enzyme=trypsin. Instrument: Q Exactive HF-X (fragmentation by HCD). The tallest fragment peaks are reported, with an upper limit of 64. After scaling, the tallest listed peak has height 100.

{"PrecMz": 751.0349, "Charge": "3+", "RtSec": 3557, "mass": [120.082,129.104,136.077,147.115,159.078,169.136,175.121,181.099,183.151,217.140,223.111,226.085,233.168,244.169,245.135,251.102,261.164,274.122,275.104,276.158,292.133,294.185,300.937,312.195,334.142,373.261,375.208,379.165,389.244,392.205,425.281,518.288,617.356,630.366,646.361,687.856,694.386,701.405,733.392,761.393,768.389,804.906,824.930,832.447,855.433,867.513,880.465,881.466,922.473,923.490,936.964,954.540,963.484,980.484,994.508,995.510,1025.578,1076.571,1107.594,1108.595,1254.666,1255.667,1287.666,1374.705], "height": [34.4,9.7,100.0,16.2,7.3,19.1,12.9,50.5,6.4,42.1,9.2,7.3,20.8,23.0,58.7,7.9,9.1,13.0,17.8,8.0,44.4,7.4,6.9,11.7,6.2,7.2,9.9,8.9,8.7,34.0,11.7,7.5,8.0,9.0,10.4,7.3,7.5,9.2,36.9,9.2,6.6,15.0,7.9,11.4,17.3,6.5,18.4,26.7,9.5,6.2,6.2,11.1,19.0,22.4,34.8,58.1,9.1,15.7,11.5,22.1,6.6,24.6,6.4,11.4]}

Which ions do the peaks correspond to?
147.115 -> y1, 276.158 -> y2, 389.244 -> y3, 518.288 -> y4, 617.356 -> y5, 954.540 -> y8, 1025.578 -> y9, 1287.666 -> y11, 1374.705 -> y12, 687.856 -> y12^2, 761.393 -> y13^2, 804.906 -> y14^2, 855.433 -> y15^2, 936.964 -> y16^2, 980.484 -> y17^2, 292.133 -> b2, 379.165 -> b3, 129.104 -> y1-18, 274.122 -> b2-18, 275.104 -> b2-17, 334.142 -> internal DFA, 120.082 -> imm(F), 136.077 -> imm(Y)

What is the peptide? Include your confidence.
YQSYTSFSDFASHIVELEK
Conf.: confident
Runners-up: nothing close
Further peaks fit a co-eluting peptide: IMFINFSSADVVR, charge 2, m/z 749.90; its peaks: 175.121 -> y1, 245.135 -> b2, 373.261 -> y3, 392.205 -> b3, 646.361 -> y6, 733.392 -> y7, 880.465 -> y8, 994.508 -> y9, 1107.594 -> y10, 1254.666 -> y11